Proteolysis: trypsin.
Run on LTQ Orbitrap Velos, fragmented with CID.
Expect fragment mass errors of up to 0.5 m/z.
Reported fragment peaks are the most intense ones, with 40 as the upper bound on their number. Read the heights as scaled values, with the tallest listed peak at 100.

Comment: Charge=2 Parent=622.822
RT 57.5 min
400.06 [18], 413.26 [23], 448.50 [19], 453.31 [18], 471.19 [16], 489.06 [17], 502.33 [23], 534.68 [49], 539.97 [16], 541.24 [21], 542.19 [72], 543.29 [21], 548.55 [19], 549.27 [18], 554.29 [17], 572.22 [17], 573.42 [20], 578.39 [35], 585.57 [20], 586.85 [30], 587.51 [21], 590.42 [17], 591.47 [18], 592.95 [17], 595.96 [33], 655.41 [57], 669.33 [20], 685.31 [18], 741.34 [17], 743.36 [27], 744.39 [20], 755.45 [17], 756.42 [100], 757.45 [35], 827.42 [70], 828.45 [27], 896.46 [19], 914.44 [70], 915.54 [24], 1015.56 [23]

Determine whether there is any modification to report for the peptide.
Yes. The peptide carries the following: a heavy SILAC label on R12.

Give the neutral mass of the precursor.
The m/z less the proton mass (1.00728), all multiplied by 2, is 1243.629 Da.

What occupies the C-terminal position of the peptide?
Arginine, R.

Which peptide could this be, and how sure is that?
ASATSATLELDR(+10) [0.99]

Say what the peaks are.
y3 413.26; b6-H2O 471.19; y4 542.19; y4 iso1 543.29; b7-H2O 572.22; y11++ 587.51; b7 590.42; y5 655.41; b8-H2O 685.31; y6 756.42; y6 iso1 757.45; y7 827.42; y7 iso1 828.45; y8-H2O 896.46; y8 914.44; y8 iso1 915.54; y9 1015.56